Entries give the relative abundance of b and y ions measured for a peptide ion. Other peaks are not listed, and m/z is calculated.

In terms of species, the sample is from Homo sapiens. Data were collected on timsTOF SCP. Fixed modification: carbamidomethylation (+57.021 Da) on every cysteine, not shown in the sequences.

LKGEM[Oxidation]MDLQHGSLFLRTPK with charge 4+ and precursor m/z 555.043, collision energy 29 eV
```
- 242.186 , 62 b2
- 244.166 , 33 y2
- 381.237 , 77 y6^2
- 411.180 , 62 b7^2
- 428.250 , 46 b4
- 437.779 , 12 y7^2
- 481.295 , 90 y8^2
- 501.314 , 54 y4
- 509.806 , 99 y9^2
- 575.286 , 100 b5
- 578.335 , 90 y10^2
- 600.281 , 78 b10^2
- 614.398 , 34 y5
- 642.365 , 50 y11^2
- 672.308 , 35 b12^2
- 698.907 , 56 y12^2
- 728.850 , 67 b13^2
- 756.420 , 75 y13^2
- 761.467 , 76 y6
- 821.353 , 36 b7
- 821.940 , 37 y14^2
- 874.551 , 52 y7
- 895.458 , 64 y15^2
- 934.437 , 45 b8
- 1018.604 , 36 y9
- 1062.496 , 20 b9
- 1155.663 , 25 y10
```

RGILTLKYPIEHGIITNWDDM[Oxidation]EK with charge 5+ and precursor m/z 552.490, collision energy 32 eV
```
- 276.155 , 81 y2
- 420.166 , 88 y6^2
- 440.298 , 46 b4
- 473.298 , 100 b8^2
- 538.218 , 61 y4
- 541.346 , 96 b5
- 653.245 , 81 y5
- 654.430 , 54 b6
- 782.525 , 70 b7
- 839.324 , 45 y6
```

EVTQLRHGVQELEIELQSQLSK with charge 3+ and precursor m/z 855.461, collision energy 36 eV
```
- 347.229 , 63 y3
- 461.249 , 57 b8^2
- 475.287 , 68 y4
- 562.320 , 16 y5
- 639.333 , 93 b11^2
- 690.378 , 44 y6
- 695.875 , 60 b12^2
- 727.410 , 76 b6
- 760.397 , 73 b13^2
- 772.912 , 45 y13^2
- 803.462 , 40 y7
- 816.939 , 100 b14^2
- 822.446 , 92 y14^2
- 864.469 , 53 b7
- 881.460 , 58 b15^2
- 932.505 , 52 y8
- 1020.559 , 62 b9
- 1045.589 , 57 y9
- 1109.577 , 70 b19^2
- 1168.632 , 22 y20^2
- 1174.631 , 41 y10
- 1287.715 , 72 y11
```

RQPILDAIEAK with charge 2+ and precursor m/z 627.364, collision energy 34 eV
```
- 218.150 , 100 y2
- 285.167 , 72 b2
- 347.193 , 67 y3
- 460.277 , 60 y4
- 531.314 , 45 y5
- 608.388 , 44 b5
- 723.415 , 66 b6
- 794.452 , 45 b7
- 907.536 , 98 b8
- 1036.579 , 52 b9
```

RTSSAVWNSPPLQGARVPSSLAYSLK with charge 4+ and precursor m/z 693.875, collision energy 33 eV
```
- 495.244 , 96 b9^2
- 503.257 , 48 b5
- 532.803 , 56 y10^2
- 602.326 , 67 b6
- 694.413 , 59 y6
- 843.981 , 77 y16^2
- 892.507 , 77 y17^2
- 936.023 , 100 y18^2
```

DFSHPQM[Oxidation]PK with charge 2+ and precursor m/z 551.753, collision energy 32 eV
```
- 244.166 , 60 y2
- 350.135 , 40 b3
- 391.201 , 37 y3
- 487.194 , 56 b4
- 519.260 , 27 y4
- 584.246 , 13 b5
- 616.312 , 100 y5
- 712.305 , 34 b6
- 753.371 , 26 y6
- 840.403 , 44 y7
- 859.340 , 35 b7
```

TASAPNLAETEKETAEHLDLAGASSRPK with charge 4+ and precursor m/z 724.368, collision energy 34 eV
```
- 260.124 , 89 b3
- 323.188 , 99 y6^2
- 331.161 , 35 b4
- 428.214 , 58 b5
- 487.299 , 42 y4
- 501.272 , 60 y10^2
- 542.257 , 35 b6
- 557.814 , 49 y11^2
- 574.331 , 61 y5
- 626.344 , 72 y12^2
- 645.368 , 53 y6
- 702.389 , 48 y7
- 726.378 , 32 b8
- 726.384 , 65 y14^2
- 773.426 , 79 y8
- 776.908 , 100 y15^2
- 822.392 , 57 b16^2
- 841.429 , 59 y16^2
- 855.421 , 6 b9
- 886.510 , 29 y9
- 905.476 , 87 y17^2
- 1001.537 , 42 y10
- 1020.521 , 57 y19^2
- 1085.043 , 50 y20^2
- 1085.511 , 74 b11
- 1114.621 , 6 y11
- 1120.561 , 38 y21^2
- 1177.103 , 78 y22^2
- 1251.680 , 61 y12
```

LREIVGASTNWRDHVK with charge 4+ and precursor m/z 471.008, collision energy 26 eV
```
- 256.663 , 29 b4^2
- 399.235 , 32 b3
- 477.749 , 43 y7^2
- 512.319 , 92 b4
- 528.273 , 45 y8^2
- 571.789 , 67 y9^2
- 607.307 , 51 y10^2
- 611.388 , 18 b5
- 635.818 , 100 y11^2
- 654.368 , 14 y5
- 668.409 , 22 b6
- 685.352 , 49 y12^2
- 826.478 , 20 b8
- 927.526 , 27 b9
- 954.490 , 25 y7
```

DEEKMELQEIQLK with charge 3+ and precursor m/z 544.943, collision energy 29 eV
```
- 374.119 , 41 b3
- 381.652 , 100 b6^2
- 388.255 , 24 y3
- 501.340 , 74 y4
- 502.214 , 50 b4
- 566.745 , 69 b9^2
- 630.382 , 42 y5
- 633.255 , 39 b5
- 694.876 , 93 y11^2
- 758.441 , 48 y6
- 762.297 , 57 b6
- 871.525 , 46 y7
- 875.382 , 53 b7
- 1003.440 , 41 b8
```

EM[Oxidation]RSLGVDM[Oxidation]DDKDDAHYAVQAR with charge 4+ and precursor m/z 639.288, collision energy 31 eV
```
- 395.200 , 70 b7^2
- 422.725 , 73 y7^2
- 458.243 , 96 y8^2
- 473.283 , 83 y4
- 515.757 , 91 y9^2
- 544.320 , 86 y5
- 637.318 , 100 y11^2
- 641.258 , 14 b11^2
- 690.324 , 71 b6
- 707.383 , 95 y6
- 752.345 , 72 y13^2
- 820.332 , 37 b14^2
- 825.862 , 73 y14^2
- 844.442 , 32 y7
- 855.851 , 63 b15^2
- 883.376 , 76 y15^2
- 904.419 , 31 b8
- 924.380 , 47 b16^2
```

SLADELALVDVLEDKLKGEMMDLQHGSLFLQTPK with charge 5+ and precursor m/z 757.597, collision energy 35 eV
```
- 345.213 , 68 y3
- 387.187 , 88 b4
- 473.272 , 50 y4
- 516.230 , 85 b5
- 629.314 , 77 b6
- 684.885 , 71 y12^2
- 700.351 , 100 b7
- 742.399 , 83 y13^2
- 807.919 , 63 y14^2
- 813.435 , 22 b8
- 846.508 , 33 y7
- 862.969 , 50 b16^2
- 912.504 , 50 b9
- 933.540 , 29 y8
- 990.562 , 37 y9
- 1030.519 , 95 y18^2
- 1273.143 , 45 y22^2
```

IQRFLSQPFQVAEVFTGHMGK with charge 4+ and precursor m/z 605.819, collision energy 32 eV
```
- 398.251 , 69 b3
- 472.234 , 53 y4
- 529.255 , 57 y5
- 630.303 , 42 y6
- 658.404 , 53 b5
- 745.436 , 51 b6
- 777.371 , 100 y7
- 873.494 , 77 b7
- 876.440 , 40 y8
- 1076.519 , 60 y10
- 1175.588 , 36 y11
```

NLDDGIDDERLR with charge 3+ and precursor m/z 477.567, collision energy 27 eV
```
- 287.177 , 62 y4^2
- 288.203 , 20 y2
- 343.161 , 34 b3
- 344.690 , 30 y5^2
- 402.204 , 25 y6^2
- 444.304 , 14 y3
- 458.188 , 22 b4
- 458.746 , 25 y7^2
- 487.257 , 100 y8^2
- 544.770 , 37 y9^2
- 573.347 , 17 y4
- 602.284 , 65 y10^2
- 628.294 , 11 b6
- 658.826 , 27 y11^2
- 688.374 , 5 y5
- 803.401 , 11 y6
```